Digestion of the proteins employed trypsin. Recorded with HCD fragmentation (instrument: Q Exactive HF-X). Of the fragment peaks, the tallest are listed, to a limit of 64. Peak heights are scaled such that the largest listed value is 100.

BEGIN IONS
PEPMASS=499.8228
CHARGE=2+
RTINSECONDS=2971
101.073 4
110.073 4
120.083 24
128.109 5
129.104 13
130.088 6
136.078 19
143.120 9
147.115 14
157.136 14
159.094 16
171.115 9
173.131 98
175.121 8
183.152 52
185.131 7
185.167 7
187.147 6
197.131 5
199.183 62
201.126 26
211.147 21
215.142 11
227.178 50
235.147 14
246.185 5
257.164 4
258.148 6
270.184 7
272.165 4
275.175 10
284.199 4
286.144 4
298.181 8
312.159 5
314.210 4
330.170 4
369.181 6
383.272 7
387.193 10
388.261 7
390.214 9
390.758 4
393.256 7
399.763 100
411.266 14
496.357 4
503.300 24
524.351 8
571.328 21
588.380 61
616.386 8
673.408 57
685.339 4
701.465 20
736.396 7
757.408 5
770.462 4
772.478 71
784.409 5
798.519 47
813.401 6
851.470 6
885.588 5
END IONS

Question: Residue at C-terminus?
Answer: Lysine, i.e. K.

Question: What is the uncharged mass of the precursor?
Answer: 997.631 Da [(m/z − 1.00728) × 2].

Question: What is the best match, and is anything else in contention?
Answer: SIPISLIQK
How sure: firm

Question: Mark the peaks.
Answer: 147.115 [y1], 275.175 [y2], 388.261 [y3], 588.380 [y5], 701.465 [y6], 798.519 [y7], 399.763 [y7²⁺], 201.126 [b2], 298.181 [b3], 411.266 [b4], 129.104 [y1-H2O], 130.088 [y1-NH3], 257.164 [y2-H2O], 258.148 [y2-NH3], 390.758 [y7-H2O²⁺], 393.256 [b4-H2O], 173.131 [a2], 270.184 [a3], 314.210 [int ISL], 524.351 [int PISLI], 101.073 [immonium Q]
Likely interfering peptide: ILVGILTNR [z=2] - 175.121 [y1], 227.178 [b2], 383.272 [b4], 390.214 [y3], 496.357 [b5], 503.300 [y4], 616.386 [y5], 673.408 [y6], 772.478 [y7]